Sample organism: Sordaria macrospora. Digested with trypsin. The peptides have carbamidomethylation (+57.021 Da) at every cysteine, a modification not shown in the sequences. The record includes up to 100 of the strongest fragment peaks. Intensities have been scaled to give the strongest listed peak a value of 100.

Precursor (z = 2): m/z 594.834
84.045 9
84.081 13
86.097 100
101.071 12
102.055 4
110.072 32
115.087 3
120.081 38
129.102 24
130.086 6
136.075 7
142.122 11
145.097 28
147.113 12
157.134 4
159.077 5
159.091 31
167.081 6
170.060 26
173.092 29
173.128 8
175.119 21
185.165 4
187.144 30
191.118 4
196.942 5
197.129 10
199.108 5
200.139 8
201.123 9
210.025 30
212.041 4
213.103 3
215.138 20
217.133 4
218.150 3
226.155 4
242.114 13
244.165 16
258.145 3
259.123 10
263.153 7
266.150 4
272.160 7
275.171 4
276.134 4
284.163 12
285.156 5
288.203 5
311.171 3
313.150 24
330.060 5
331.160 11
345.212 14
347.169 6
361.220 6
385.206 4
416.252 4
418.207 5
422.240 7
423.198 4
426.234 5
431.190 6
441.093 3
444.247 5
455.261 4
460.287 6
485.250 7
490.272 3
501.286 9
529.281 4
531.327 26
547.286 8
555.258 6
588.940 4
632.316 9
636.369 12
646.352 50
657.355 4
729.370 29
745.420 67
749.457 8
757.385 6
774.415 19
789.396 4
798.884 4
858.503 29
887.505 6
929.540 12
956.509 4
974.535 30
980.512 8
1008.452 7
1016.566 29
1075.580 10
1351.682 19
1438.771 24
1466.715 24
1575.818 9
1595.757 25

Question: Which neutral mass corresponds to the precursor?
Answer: A neutral mass of 1187.653 Da follows from (m/z − 1.00728) × 2.

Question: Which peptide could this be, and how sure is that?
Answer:
1) TASAIVDAVVSR [99%]

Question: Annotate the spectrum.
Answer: L/I immonium 86.097; y7 745.420; y6 646.352; b2 173.092; y8 858.503; b8 729.370; y10 1016.566; a2 145.097; y5 531.327; b4-H2O 313.150; y1 175.119; b3-H2O 242.114; y9 929.540; b4 331.160; int SAI 272.160; y3 361.220; y4 460.287; b5-H2O 426.234; b5 444.247; a5 416.252; int VDAV 385.206

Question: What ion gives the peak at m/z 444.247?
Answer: The ion b5 accounts for m/z 444.247: the first 5 residues (TASAI), charge 1+.

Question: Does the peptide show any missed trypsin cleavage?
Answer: No site was missed.

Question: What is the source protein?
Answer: protein disulfide-isomerase (SMACR_01494, A0A8S8ZG83), residues 130 to 141.

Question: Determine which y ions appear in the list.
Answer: y1, y3, y4, y5, y6, y7, y8, y9 and y10.